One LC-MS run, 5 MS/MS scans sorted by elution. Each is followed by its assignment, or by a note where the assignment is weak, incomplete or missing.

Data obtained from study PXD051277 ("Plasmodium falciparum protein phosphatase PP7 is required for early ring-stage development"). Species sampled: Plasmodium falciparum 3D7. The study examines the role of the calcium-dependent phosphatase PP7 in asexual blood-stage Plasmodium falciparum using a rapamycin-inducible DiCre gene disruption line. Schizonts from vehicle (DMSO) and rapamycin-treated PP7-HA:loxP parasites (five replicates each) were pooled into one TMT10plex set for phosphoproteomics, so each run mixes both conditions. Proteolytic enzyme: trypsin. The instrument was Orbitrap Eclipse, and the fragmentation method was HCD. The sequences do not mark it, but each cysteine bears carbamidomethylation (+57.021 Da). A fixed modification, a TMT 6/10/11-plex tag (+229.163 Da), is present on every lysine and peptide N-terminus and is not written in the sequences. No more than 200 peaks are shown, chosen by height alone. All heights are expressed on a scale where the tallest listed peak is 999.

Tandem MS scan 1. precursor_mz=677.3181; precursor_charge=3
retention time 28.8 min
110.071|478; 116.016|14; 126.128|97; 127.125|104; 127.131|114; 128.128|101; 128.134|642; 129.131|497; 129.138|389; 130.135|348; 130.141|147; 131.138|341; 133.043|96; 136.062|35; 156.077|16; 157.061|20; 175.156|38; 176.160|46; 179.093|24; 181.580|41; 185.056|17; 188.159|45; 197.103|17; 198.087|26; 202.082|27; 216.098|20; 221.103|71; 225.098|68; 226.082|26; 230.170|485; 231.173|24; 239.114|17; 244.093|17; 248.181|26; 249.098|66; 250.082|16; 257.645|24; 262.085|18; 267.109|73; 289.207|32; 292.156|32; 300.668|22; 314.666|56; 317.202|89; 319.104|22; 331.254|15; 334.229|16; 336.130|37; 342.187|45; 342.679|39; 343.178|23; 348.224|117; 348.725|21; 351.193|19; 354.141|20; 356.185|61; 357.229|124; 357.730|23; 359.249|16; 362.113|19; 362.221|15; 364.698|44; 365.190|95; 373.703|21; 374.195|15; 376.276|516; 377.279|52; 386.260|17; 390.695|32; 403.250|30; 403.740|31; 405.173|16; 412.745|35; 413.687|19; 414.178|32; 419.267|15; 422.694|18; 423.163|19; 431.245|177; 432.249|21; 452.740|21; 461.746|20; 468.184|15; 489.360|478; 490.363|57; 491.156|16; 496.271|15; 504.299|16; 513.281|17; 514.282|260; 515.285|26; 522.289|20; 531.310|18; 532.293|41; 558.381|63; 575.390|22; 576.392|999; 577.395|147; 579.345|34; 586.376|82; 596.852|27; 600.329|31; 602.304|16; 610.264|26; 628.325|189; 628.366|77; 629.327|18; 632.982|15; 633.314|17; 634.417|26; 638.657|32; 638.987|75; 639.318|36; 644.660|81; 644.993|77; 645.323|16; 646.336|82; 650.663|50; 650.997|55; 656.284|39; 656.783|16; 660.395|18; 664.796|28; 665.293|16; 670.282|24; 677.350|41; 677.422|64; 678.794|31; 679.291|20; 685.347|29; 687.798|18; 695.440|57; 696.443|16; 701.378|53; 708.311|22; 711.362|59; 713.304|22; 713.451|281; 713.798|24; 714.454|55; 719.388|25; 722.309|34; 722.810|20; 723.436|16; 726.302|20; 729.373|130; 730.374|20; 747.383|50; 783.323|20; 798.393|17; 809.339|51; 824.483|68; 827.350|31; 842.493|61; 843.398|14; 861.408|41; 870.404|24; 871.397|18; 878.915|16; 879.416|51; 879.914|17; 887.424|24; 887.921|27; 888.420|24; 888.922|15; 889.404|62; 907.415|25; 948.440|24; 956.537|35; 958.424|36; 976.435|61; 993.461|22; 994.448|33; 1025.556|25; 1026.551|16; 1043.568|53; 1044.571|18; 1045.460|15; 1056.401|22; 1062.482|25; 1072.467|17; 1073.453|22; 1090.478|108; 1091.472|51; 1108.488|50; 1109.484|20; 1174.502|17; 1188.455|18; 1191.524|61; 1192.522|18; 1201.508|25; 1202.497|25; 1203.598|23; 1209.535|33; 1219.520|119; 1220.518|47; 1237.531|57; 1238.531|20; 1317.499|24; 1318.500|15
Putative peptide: SNT[+79.9663]NTCSNEHSLK
Posterior probability: 55%
Close rivals: SNTNT[+79.9663]CSNEHSLK (confidence 45%)
Identified fragments, assuming the first:
imm(H) 110.071
reporter ion 126.128
reporter ion 127.125
reporter ion 127.131
reporter ion 128.128
reporter ion 128.134
reporter ion 129.131
reporter ion 129.138
reporter ion 130.135
reporter ion 130.141
reporter ion 131.138
imm(C(cam)) 133.043
internal HS-CO 197.103
internal NT-H2O 198.087
internal SN 202.082
internal NT 216.098
internal HS 225.098
internal NE-H2O 226.082
whole tag 230.170
whole tag iso1 231.173
internal EH-CO 239.114
internal NE 244.093
internal EH-H2O 249.098
internal TC 262.085
internal EH 267.109
a1 289.207
b1 317.202
internal EHS-H2O 336.130
y4-H2O++ 348.224
y4-H2O++ iso1 348.725
internal EHS 354.141
y4++ 357.229
y4++ iso1 357.730
y1-NH3 359.249
internal CSN 362.113
y1 376.276
y1 iso1 377.279
a2 403.250
y5-H2O++ 412.745
b2 431.245
b2 iso1 432.249
internal SNEH 468.184
y2 489.360
y2 iso1 490.363
internal CSNE 491.156
y7-H2O++ 513.281
b3-H3PO4 514.282
b3-H3PO4 iso1 515.285
y7++ 522.289
y3-H2O 558.381
y3 576.392
y3 iso1 577.395
y8++ 602.304
b4-H3PO4 628.325
b4-H3PO4 iso1 629.327
precursor-H3PO4+++ 644.660
precursor-H3PO4+++ iso1 644.993
precursor-H3PO4+++ iso2 645.323
y4-H2O 695.440
y4-H2O iso1 696.443
y4 713.451
y4 iso1 714.454
b11-H3PO4++ 722.309
b11-H3PO4++ iso1 722.810
b4 726.302
b5-H3PO4 729.373
b5-H3PO4 iso1 730.374
b5-H2O 809.339
y5-H2O 824.483
b5 827.350
y5 842.493
b6-H3PO4 889.404
y6 956.537
b7-H3PO4 976.435
y7-H2O 1025.556
y7-H2O iso1 1026.551
y7 1043.568
y7 iso1 1044.571
b7-H2O 1056.401
b8-H3PO4 1090.478
b8-H3PO4 iso1 1091.472
b8 1188.455
y8 1203.598
b9-H3PO4 1219.520
b9-H3PO4 iso1 1220.518
b9 1317.499
b9 iso1 1318.500

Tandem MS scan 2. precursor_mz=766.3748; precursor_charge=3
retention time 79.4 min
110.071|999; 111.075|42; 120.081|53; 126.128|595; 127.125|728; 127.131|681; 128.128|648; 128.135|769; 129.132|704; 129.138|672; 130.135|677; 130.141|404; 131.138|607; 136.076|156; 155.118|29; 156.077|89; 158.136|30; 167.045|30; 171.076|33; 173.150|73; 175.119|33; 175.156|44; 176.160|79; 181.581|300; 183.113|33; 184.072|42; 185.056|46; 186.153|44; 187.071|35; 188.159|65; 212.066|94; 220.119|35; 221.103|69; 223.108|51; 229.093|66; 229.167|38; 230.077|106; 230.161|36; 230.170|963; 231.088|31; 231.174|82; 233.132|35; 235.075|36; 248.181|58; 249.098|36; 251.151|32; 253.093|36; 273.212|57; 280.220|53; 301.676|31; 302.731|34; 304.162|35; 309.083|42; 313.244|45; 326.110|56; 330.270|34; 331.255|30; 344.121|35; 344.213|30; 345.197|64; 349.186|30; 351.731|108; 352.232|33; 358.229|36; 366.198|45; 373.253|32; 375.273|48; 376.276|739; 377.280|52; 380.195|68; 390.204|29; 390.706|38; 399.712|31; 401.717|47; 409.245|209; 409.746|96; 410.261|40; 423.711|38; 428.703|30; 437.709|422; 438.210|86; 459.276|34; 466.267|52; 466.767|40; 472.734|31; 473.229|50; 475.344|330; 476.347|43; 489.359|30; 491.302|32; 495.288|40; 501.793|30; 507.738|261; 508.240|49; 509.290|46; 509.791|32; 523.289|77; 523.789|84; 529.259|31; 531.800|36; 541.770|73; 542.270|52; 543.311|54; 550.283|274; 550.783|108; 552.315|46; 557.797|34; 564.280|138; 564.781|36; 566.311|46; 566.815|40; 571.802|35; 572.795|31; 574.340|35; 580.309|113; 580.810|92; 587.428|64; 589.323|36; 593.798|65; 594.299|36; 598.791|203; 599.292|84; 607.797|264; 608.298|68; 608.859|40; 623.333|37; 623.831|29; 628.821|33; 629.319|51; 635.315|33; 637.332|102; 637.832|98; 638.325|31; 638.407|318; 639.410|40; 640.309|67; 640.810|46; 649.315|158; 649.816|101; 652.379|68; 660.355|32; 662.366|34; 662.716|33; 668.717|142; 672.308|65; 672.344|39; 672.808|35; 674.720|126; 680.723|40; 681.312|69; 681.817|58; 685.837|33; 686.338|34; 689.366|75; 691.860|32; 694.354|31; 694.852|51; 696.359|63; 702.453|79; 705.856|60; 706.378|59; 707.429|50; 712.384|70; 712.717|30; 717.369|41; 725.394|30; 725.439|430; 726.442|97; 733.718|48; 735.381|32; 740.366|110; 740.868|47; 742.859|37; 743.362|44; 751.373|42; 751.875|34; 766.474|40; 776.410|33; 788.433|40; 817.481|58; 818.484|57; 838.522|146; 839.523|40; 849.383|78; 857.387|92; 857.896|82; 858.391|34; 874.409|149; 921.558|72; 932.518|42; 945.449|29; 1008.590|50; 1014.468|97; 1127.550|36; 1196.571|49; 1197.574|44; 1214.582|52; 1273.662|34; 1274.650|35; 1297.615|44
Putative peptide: DREEDAS[+79.9663]LSM[+15.9949]LSYVK
Posterior probability: 99%
Identified fragments:
reporter ion 126.128
reporter ion 127.125
reporter ion 127.131
reporter ion 128.128
reporter ion 128.135
reporter ion 129.132
reporter ion 129.138
reporter ion 130.135
reporter ion 130.141
reporter ion 131.138
imm(Y) 136.076
whole tag 230.170
whole tag iso1 231.174
b2++ 251.151
b1 345.197
y1 376.276
y1 iso1 377.280
b4++ 380.195
b5-H2O++ 428.703
b5++ 437.709
b5++ iso1 438.210
b6++ 473.229
y2 475.344
y2 iso1 476.347
b7-H3PO4++ 507.738
b7-H3PO4++ iso1 508.240
b8-H3PO4++ 564.280
b8-H3PO4++ iso1 564.781
b9-H3PO4++ 607.797
b9-H3PO4++ iso1 608.298
y3 638.407
y3 iso1 639.410
b10-H3PO4++ 681.312
b10-H3PO4++ iso1 681.817
y4-H2O 707.429
y4 725.439
y4 iso1 726.442
precursor-H3PO4+++ 733.718
y5 838.522
y5 iso1 839.523
b5-NH3 857.387
b5-NH3 iso1 858.391
b5 874.409
y6-CH4SO 921.558
b6 945.449
y7-CH4SO 1008.590
b7-H3PO4 1014.468
b8-H3PO4 1127.550
b9-H3PO4 1214.582

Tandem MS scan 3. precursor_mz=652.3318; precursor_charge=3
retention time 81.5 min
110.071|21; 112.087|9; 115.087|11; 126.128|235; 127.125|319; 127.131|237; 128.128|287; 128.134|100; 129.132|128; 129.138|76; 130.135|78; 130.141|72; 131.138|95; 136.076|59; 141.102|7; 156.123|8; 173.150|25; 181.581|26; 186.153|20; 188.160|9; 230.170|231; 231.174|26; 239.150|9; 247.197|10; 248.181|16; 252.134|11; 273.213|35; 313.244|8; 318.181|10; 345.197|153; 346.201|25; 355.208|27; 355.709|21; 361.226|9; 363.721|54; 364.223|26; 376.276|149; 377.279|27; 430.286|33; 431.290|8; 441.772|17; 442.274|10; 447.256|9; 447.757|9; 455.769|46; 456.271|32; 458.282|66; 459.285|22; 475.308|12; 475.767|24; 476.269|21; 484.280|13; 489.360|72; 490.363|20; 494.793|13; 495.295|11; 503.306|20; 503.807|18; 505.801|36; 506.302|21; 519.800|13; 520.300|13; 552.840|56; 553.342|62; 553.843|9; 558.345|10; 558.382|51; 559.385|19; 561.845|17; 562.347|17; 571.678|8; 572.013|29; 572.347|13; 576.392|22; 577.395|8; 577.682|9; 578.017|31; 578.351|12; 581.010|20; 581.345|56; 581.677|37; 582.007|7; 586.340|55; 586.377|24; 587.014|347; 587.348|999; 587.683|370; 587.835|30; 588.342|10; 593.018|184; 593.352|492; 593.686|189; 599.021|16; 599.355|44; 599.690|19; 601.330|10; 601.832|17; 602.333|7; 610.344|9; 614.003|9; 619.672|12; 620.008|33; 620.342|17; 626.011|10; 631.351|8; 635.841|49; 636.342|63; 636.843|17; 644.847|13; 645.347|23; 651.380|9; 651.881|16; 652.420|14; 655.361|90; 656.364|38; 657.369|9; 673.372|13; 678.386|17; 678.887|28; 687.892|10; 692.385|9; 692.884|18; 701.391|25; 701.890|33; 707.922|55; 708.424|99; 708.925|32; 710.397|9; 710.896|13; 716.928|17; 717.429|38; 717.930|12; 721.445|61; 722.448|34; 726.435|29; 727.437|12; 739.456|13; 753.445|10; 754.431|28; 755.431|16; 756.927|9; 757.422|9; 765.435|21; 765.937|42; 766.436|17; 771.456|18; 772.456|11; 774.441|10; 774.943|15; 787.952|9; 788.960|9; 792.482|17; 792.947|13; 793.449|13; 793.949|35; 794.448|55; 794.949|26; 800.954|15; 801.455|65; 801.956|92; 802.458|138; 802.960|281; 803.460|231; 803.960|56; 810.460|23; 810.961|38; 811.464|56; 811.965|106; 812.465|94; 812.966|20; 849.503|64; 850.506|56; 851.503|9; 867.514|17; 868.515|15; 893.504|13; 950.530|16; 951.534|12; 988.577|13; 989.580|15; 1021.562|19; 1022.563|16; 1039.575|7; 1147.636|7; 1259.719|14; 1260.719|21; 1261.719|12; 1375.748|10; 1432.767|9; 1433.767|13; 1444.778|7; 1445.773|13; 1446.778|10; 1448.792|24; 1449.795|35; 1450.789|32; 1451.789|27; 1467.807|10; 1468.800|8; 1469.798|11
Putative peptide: DIQS[+79.9663]VRGAYS[+79.9663]IK
Posterior probability: 99%
Identified fragments:
imm(R-NH3) 112.087
reporter ion 126.128
reporter ion 127.125
reporter ion 127.131
reporter ion 128.128
reporter ion 128.134
reporter ion 129.132
reporter ion 129.138
reporter ion 130.135
reporter ion 130.141
reporter ion 131.138
imm(Y) 136.076
whole tag 230.170
whole tag iso1 231.174
b1 345.197
b1 iso1 346.201
y4-H3PO4++ 361.226
y1 376.276
y1 iso1 377.279
a2 430.286
a2 iso1 431.290
b6-H3PO4++ 455.769
b6-H3PO4++ iso1 456.271
b2 458.282
b2 iso1 459.285
b7-H3PO4++ 484.280
y2 489.360
y2 iso1 490.363
y7-H3PO4++ 503.306
y7-H3PO4++ iso1 503.807
b8-H3PO4++ 519.800
b8-H3PO4++ iso1 520.300
y8-H3PO4++ 552.840
y8-H3PO4++ iso1 553.342
y8-H3PO4++ iso2 553.843
a3 558.345
y3-H3PO4 558.382
y3-H3PO4 iso1 559.385
b3 586.340
b9-H3PO4++ 601.330
y8++ 601.832
y8++ iso1 602.333
precursor-H3PO4+++ 619.672
y9-H3PO4++ 636.342
y9-H3PO4++ iso1 636.843
b4-H3PO4 655.361
b4-H3PO4 iso1 656.364
b4-H3PO4 iso2 657.369
y4-H3PO4 721.445
y4-H3PO4 iso1 722.448
b5-H3PO4 754.431
b5-H3PO4 iso1 755.431
y5-H3PO4 792.482
y6-H3PO4 849.503
y6-H3PO4 iso1 850.506
y6-H3PO4 iso2 851.503

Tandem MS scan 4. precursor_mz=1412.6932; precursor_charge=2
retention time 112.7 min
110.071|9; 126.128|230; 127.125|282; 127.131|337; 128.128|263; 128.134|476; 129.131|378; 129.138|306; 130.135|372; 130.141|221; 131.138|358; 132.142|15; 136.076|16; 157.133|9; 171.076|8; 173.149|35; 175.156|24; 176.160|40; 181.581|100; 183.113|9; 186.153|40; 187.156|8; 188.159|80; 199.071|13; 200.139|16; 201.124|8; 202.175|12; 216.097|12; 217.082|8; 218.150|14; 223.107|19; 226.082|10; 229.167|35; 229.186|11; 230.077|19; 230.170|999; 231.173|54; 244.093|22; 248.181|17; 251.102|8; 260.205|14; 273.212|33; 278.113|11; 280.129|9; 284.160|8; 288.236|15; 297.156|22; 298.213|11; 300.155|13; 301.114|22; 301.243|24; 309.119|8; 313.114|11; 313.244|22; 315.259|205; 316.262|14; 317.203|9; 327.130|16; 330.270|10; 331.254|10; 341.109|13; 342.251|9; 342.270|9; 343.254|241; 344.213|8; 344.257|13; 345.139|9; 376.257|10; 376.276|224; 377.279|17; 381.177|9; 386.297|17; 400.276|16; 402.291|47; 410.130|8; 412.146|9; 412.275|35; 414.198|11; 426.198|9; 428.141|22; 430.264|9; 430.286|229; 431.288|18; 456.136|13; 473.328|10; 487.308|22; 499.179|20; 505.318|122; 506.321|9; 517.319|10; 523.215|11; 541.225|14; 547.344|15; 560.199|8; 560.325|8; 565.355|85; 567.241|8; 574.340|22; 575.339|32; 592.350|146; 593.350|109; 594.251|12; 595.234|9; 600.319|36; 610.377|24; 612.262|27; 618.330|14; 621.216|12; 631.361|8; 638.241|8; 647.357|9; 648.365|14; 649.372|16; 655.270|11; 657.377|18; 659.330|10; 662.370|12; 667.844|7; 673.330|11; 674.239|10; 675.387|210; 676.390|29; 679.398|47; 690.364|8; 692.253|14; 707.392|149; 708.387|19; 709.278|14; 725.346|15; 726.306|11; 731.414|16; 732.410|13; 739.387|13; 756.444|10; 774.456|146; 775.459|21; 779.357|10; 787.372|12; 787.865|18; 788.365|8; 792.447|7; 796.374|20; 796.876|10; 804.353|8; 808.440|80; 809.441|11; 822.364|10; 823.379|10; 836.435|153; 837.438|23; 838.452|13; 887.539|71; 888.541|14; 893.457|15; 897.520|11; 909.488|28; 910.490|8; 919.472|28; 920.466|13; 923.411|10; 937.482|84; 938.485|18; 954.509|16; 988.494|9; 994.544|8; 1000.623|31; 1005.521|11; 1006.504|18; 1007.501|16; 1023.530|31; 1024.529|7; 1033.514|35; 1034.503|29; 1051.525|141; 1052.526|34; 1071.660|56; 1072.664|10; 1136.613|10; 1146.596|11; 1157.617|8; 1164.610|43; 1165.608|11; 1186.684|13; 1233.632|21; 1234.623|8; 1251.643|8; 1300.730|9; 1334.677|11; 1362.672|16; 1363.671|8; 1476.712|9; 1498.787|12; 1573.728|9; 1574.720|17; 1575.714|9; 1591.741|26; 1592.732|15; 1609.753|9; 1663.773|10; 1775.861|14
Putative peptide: ISYNETNLS[+79.9663]ENDALIVM[+15.9949]SEK
Posterior probability: 99%
Identified fragments:
reporter ion 126.128
reporter ion 127.125
reporter ion 127.131
reporter ion 128.128
reporter ion 128.134
reporter ion 129.131
reporter ion 129.138
reporter ion 130.135
reporter ion 130.141
reporter ion 131.138
reporter ion iso1 132.142
imm(Y) 136.076
internal SE-H2O 199.071
internal TN 216.097
internal SE 217.082
internal SY-CO 223.107
internal NE-H2O 226.082
internal ND 230.077
whole tag 230.170
whole tag iso1 231.173
internal NE 244.093
internal SY 251.102
internal YN 278.113
internal ALI 298.213
internal DAL 300.155
internal NDA 301.114
a1 315.259
a1 iso1 316.262
internal NET-H2O 327.130
b1 343.254
b1 iso1 344.257
internal NET 345.139
y1 376.276
y1 iso1 377.279
a2 402.291
internal LS[+79.9663]E 410.130
b2-H2O 412.275
internal NDAL 414.198
b2 430.286
b2 iso1 431.288
y2-H2O 487.308
y2 505.318
y2 iso1 506.321
a3 565.355
y3-H2O 574.340
b3-H2O 575.339
y3 592.350
y3 iso1 593.350
y4-CH4SO 675.387
y4-CH4SO iso1 676.390
a4 679.398
b4-NH3 690.364
b4 707.392
y4 739.387
y5-CH4SO 774.456
y5-CH4SO iso1 775.459
a5 808.440
a5 iso1 809.441
b5 836.435
b5 iso1 837.438
y5 838.452
y6-CH4SO 887.539
y6-CH4SO iso1 888.541
a6 909.488
a6 iso1 910.490
b6-H2O 919.472
b6 937.482
b6 iso1 938.485
y7-CH4SO 1000.623
a7 1023.530
a7 iso1 1024.529
b7-H2O 1033.514
b7-NH3 1034.503
b7 1051.525
b7 iso1 1052.526
y8-CH4SO 1071.660
y8-CH4SO iso1 1072.664
a8 1136.613
b8-H2O 1146.596
b8 1164.610
b8 iso1 1165.608
y9-CH4SO 1186.684
b9-H3PO4 1233.632
y10-CH4SO 1300.730
b10-H3PO4 1362.672
b10-H3PO4 iso1 1363.671
b11-H3PO4 1476.712
b12-H3PO4 1591.741
b12-H3PO4 iso1 1592.732
b14-H3PO4 1775.861

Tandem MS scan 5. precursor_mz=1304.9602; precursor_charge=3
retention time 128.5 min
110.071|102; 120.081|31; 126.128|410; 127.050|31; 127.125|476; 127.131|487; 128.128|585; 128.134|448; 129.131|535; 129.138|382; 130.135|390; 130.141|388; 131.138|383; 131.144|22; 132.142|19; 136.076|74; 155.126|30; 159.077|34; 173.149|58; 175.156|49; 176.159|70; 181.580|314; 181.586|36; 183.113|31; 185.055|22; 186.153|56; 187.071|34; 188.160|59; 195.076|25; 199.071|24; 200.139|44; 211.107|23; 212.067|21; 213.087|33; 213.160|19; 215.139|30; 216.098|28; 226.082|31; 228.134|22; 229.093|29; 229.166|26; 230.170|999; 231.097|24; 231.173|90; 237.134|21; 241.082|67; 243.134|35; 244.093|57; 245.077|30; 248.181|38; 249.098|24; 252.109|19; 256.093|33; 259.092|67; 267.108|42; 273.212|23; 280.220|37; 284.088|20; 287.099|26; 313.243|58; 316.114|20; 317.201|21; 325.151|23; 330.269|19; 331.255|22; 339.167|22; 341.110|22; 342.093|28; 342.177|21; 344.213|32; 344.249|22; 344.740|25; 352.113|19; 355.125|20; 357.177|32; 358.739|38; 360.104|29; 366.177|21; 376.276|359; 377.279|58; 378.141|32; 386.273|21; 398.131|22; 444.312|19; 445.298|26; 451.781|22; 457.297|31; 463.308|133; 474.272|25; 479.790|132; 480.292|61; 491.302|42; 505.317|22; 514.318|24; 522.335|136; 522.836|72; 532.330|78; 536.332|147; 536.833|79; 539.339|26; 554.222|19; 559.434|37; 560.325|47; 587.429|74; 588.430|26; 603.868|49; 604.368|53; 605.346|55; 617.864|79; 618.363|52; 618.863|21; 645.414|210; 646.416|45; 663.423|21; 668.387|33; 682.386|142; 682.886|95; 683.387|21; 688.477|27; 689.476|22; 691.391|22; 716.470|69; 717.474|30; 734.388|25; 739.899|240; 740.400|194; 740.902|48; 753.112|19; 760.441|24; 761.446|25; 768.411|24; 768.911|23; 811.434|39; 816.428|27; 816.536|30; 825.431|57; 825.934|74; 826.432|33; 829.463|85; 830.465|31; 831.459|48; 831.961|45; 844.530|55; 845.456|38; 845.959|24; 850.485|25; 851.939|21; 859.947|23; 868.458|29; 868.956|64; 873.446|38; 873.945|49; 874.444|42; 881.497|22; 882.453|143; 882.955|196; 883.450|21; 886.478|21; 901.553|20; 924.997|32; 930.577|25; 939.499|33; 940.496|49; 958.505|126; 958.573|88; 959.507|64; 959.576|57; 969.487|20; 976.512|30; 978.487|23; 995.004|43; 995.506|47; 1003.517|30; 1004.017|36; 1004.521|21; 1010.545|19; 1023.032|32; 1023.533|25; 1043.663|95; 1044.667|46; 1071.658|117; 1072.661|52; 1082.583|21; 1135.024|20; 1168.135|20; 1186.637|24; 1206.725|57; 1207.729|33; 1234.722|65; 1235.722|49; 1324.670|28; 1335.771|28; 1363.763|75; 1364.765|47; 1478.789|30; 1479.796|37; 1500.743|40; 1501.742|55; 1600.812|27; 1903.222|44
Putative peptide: KEQGGLYENGNNIEIVGEENIES[+79.9663]DIS[+79.9663]SK
Posterior probability: 85%
Identified fragments:
reporter ion 126.128
reporter ion 127.125
reporter ion 127.131
reporter ion 128.128
reporter ion 128.134
reporter ion 129.131
reporter ion 129.138
reporter ion 130.135
reporter ion 130.141
reporter ion 131.138
reporter ion 131.144
reporter ion iso1 132.142
imm(Y) 136.076
internal GGL 228.134
whole tag 230.170
whole tag iso1 231.173
internal GEE 316.114
internal NIE-H2O 339.167
internal NNI 342.177
internal NIE 357.177
b2++ 358.739
y1 376.276
y1 iso1 377.279
y2-H2O 445.298
y2 463.308
b5++ 479.790
b5++ iso1 480.292
y3-H3PO4 532.330
b6++ 536.332
b6++ iso1 536.833
a1 559.434
b1 587.429
b1 iso1 588.430
b7++ 617.864
b7++ iso1 618.363
b7++ iso2 618.863
y4-H3PO4 645.414
y4-H3PO4 iso1 646.416
b8++ 682.386
b8++ iso1 682.886
b8++ iso2 683.387
a2 688.477
a2 iso1 689.476
b2 716.470
b2 iso1 717.474
y5-H3PO4 760.441
b11-NH3++ 816.428
a3 816.536
b3 844.530
b12-NH3++ 873.446
b12-NH3++ iso1 873.945
b12-NH3++ iso2 874.444
b4 901.553
a5 930.577
b5 958.573
b5 iso1 959.576
a6 1043.663
a6 iso1 1044.667
b6 1071.658
b6 iso1 1072.661
a7 1206.725
a7 iso1 1207.729
b7 1234.722
b7 iso1 1235.722
a8 1335.771
b8 1363.763
b8 iso1 1364.765